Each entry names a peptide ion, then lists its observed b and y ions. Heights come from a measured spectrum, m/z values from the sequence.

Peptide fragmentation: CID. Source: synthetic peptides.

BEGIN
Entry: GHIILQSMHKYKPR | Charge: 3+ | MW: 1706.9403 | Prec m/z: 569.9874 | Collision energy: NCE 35
<175.119, 15> (y1)
<195.088, 208> (b2)
<200.637, 16> (y3++)
<211.132, 4> (b4++)
<272.172, 41> (y2)
<282.169, 6> (y4++)
<308.172, 203> (b3)
<346.216, 29> (y5++)
<375.219, 37> (b7++)
<400.267, 32> (y3)
<414.746, 40> (y6++)
<421.256, 43> (b4)
<480.266, 14> (y7++)
<509.269, 32> (b9++)
<523.782, 38> (y8++)
<534.340, 85> (b5)
<563.330, 196> (y4)
<573.316, 1> (b10++)
<587.811, 41> (y9++)
<644.353, 255> (y10++)
<654.848, 16> (b11++)
<662.398, 21> (b6)
<691.425, 75> (y5)
<700.895, 835> (y11++)
<718.895, 34> (b12++)
<749.430, 36> (b7)
<757.437, 1000> (y12++)
<828.484, 26> (y6)
<880.471, 18> (b8)
<959.524, 8> (y7)
<1017.530, 11> (b9)
<1046.556, 9> (y8)
<1145.625, 1> (b10)
<1174.615, 2> (y9)
<1287.699, 1> (y10)
END

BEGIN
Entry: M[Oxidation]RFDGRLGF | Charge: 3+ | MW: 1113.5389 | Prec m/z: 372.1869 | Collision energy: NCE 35
<152.576, 9> (b2++)
<166.086, 301> (y1)
<223.108, 159> (y2)
<226.110, 39> (b3++)
<246.650, 3> (y4++)
<275.161, 76> (y5++)
<283.623, 253> (b4++)
<304.144, 47> (b2)
<312.134, 19> (b5++)
<332.674, 74> (y6++)
<336.192, 268> (y3)
<390.185, 145> (b6++)
<406.208, 57> (y7++)
<446.727, 267> (b7++)
<451.212, 53> (b3)
<475.237, 1000> (b8++)
<484.259, 162> (y8++)
<492.293, 35> (y4)
<549.314, 205> (y5)
<566.239, 28> (b4)
<623.261, 3> (b5)
<664.341, 39> (y6)
<811.410, 4> (y7)
END

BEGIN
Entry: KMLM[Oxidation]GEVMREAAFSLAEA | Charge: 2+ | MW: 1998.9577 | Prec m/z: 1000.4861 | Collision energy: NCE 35
<290.135, 1> (y3)
<373.227, 11> (b3)
<403.219, 8> (y4)
<490.251, 24> (y5)
<520.262, 8> (b4)
<577.284, 29> (b5)
<598.292, 9> (y11++)
<611.293, 25> (b10++)
<637.319, 30> (y6)
<646.812, 14> (b11++)
<682.330, 39> (b12++)
<706.326, 40> (b6)
<708.356, 38> (y7)
<712.348, 15> (y13++)
<740.859, 28> (y14++)
<755.864, 125> (b13++)
<779.393, 30> (y8)
<799.380, 103> (b14++)
<805.395, 23> (b7)
<814.376, 72> (y15++)
<855.922, 179> (b15++)
<891.441, 469> (b16++)
<908.436, 27> (y9)
<936.435, 109> (b8)
<936.439, 109> (y17++)
<955.962, 1000> (b17++)
<1064.537, 24> (y10)
<1092.536, 44> (b9)
<1195.578, 30> (y11)
<1221.579, 33> (b10)
<1292.616, 89> (b11)
<1294.646, 33> (y12)
<1363.653, 66> (b12)
<1423.689, 105> (y13)
<1480.710, 25> (y14)
<1510.721, 93> (b13)
<1597.754, 17> (b14)
<1627.745, 15> (y15)
<1710.838, 8> (b15)
<1740.829, 11> (y16)
<1781.875, 5> (b16)
<1871.870, 9> (y17)
END

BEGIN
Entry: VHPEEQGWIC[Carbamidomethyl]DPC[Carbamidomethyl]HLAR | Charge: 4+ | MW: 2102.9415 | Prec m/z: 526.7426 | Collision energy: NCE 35
<166.105, 3> (y4+++)
<175.119, 12> (y1)
<180.124, 1> (y3++)
<219.448, 3> (y5+++)
<232.119, 1> (b4++)
<237.135, 36> (b2)
<246.156, 9> (y2)
<251.799, 8> (y6+++)
<290.141, 1> (y7+++)
<296.640, 14> (b5++)
<334.187, 4> (b3)
<343.485, 48> (y8+++)
<359.240, 13> (y3)
<360.669, 99> (b6++)
<377.195, 54> (y6++)
<381.180, 131> (y9+++)
<389.180, 80> (b7++)
<434.708, 29> (y7++)
<443.206, 187> (y10+++)
<462.213, 165> (y11+++)
<463.230, 55> (b4)
<482.220, 395> (b8++)
<496.299, 19> (y4)
<504.899, 81> (y12+++)
<514.724, 648> (y8++)
<538.762, 153> (b9++)
<571.266, 1000> (y9++)
<582.577, 10> (b14+++)
<592.273, 55> (b5)
<618.777, 30> (b10++)
<656.330, 42> (y5)
<664.305, 289> (y10++)
<676.290, 64> (b11++)
<692.816, 396> (y11++)
<720.331, 76> (b6)
<724.817, 15> (b12++)
<753.382, 24> (y6)
<756.845, 5> (y12++)
<777.353, 90> (b7)
<804.832, 6> (b13++)
<821.367, 2> (y13++)
<868.409, 12> (y7)
<873.362, 3> (b14++)
<885.888, 3> (y14++)
<934.414, 1> (y15++)
<963.432, 42> (b8)
<965.422, 9> (b16++)
<1028.440, 3> (y8)
<1076.516, 7> (b9)
END

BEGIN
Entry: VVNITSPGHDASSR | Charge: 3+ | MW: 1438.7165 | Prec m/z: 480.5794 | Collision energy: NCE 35
<175.095, 1> (y3++)
<175.119, 1> (y1)
<199.144, 121> (b2)
<262.151, 1> (y2)
<268.127, 1> (y5++)
<313.187, 71> (b3)
<336.657, 2> (y6++)
<349.183, 2> (y3)
<365.167, 3> (y7++)
<413.694, 73> (y8++)
<420.220, 7> (y4)
<426.271, 84> (b4)
<453.246, 3> (b9++)
<457.210, 103> (y9++)
<507.734, 485> (y10++)
<527.319, 24> (b5)
<535.247, 4> (y5)
<546.278, 3> (b11++)
<564.276, 105> (y11++)
<614.351, 8> (b6)
<621.297, 1000> (y12++)
<670.831, 63> (y13++)
<672.306, 6> (y6)
<729.327, 1> (y7)
<768.425, 1> (b8)
<826.380, 15> (y8)
<913.412, 4> (y9)
<1014.460, 7> (y10)
END

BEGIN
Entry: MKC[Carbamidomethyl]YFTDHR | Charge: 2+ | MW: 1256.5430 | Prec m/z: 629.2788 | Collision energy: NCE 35
<175.119, 1> (y1)
<260.143, 122> (b2)
<292.122, 3> (b4++)
<312.178, 922> (y2)
<338.164, 3> (y5++)
<416.180, 2> (b6++)
<420.173, 174> (b3)
<427.205, 50> (y3)
<499.711, 188> (y7++)
<528.253, 127> (y4)
<542.223, 24> (b8++)
<563.759, 73> (y8++)
<583.237, 107> (b4)
<675.321, 208> (y5)
<730.305, 77> (b5)
<831.353, 28> (b6)
<838.384, 345> (y6)
<946.380, 1000> (b7)
<998.415, 676> (y7)
<1083.439, 86> (b8)
<1126.510, 20> (y8)
END

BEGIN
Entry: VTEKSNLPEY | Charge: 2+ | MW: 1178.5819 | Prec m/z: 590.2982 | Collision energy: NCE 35
<182.081, 19> (y1)
<201.123, 21> (b2)
<311.124, 11> (y2)
<330.166, 4> (b3)
<330.172, 4> (b6++)
<386.714, 2> (b7++)
<408.177, 867> (y3)
<435.240, 31> (b8++)
<458.261, 13> (b4)
<499.761, 147> (b9++)
<521.261, 33> (y4)
<540.764, 25> (y9++)
<545.293, 9> (b5)
<635.304, 3> (y5)
<659.336, 30> (b6)
<722.336, 18> (y6)
<772.420, 1000> (b7)
<850.430, 27> (y7)
<869.473, 23> (b8)
<979.473, 95> (y8)
<998.515, 94> (b9)
<1080.521, 10> (y9)
END

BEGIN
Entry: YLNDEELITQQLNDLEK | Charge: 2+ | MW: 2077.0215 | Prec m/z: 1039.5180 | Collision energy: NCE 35
<389.239, 52> (y3)
<391.198, 6> (b3)
<494.259, 21> (y8++)
<504.266, 53> (y4)
<506.225, 46> (b4)
<601.325, 72> (y10++)
<618.309, 202> (y5)
<635.267, 46> (b5)
<731.393, 160> (y6)
<764.310, 91> (b6)
<844.423, 74> (y14++)
<859.452, 271> (y7)
<877.394, 195> (b7)
<901.444, 99> (y15++)
<957.986, 50> (y16++)
<987.511, 369> (y8)
<990.478, 468> (b8)
<1088.558, 1000> (y9)
<1091.526, 75> (b9)
<1201.642, 354> (y10)
<1219.584, 91> (b10)
<1314.726, 184> (y11)
<1347.643, 80> (b11)
<1443.769, 120> (y12)
<1460.727, 110> (b12)
<1572.812, 63> (y13)
<1574.770, 53> (b13)
<1689.797, 47> (b14)
<1801.881, 37> (y15)
<1802.881, 38> (b15)
<1914.965, 18> (y16)
<1931.923, 44> (b16)
END

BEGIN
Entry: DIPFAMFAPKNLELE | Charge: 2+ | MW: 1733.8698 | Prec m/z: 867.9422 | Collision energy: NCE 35
<261.145, 56> (y2)
<326.171, 5> (b3)
<390.187, 17> (y3)
<457.253, 4> (y8++)
<473.239, 10> (b4)
<503.271, 8> (y4)
<544.277, 68> (b5)
<596.308, 5> (y10++)
<616.810, 9> (b11++)
<617.314, 15> (y5)
<673.352, 33> (b12++)
<675.317, 91> (b6)
<705.360, 26> (y12++)
<737.874, 640> (b13++)
<745.409, 60> (y6)
<753.887, 899> (y13++)
<794.416, 1000> (b14++)
<810.429, 80> (y14++)
<822.385, 189> (b7)
<842.462, 582> (y7)
<893.423, 275> (b8)
<913.499, 288> (y8)
<990.475, 10> (b9)
<1060.567, 179> (y9)
<1118.570, 23> (b10)
<1191.608, 90> (y10)
<1232.613, 18> (b11)
<1262.645, 35> (y11)
<1345.697, 81> (b12)
<1409.713, 9> (y12)
<1474.740, 279> (b13)
<1506.766, 12> (y13)
<1587.824, 13> (b14)
END

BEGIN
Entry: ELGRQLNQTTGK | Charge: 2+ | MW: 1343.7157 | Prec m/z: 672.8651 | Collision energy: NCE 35
<204.134, 159> (y2)
<243.134, 62> (b2)
<300.155, 13> (b3)
<305.182, 331> (y3)
<349.203, 25> (b6++)
<381.211, 12> (y7++)
<406.225, 384> (b7++)
<406.230, 384> (y4)
<445.241, 31> (y8++)
<456.257, 211> (b4)
<470.254, 36> (b8++)
<520.778, 112> (b9++)
<523.291, 120> (y9++)
<534.288, 180> (y5)
<551.802, 974> (y10++)
<584.315, 230> (b5)
<599.812, 317> (b11++)
<608.344, 1000> (y11++)
<648.331, 452> (y6)
<697.399, 347> (b6)
<761.415, 109> (y7)
<811.442, 340> (b7)
<889.474, 145> (y8)
<939.501, 539> (b8)
<1040.548, 422> (b9)
<1045.575, 14> (y9)
<1102.596, 258> (y10)
<1141.596, 444> (b10)
<1198.617, 550> (b11)
<1215.680, 39> (y11)
END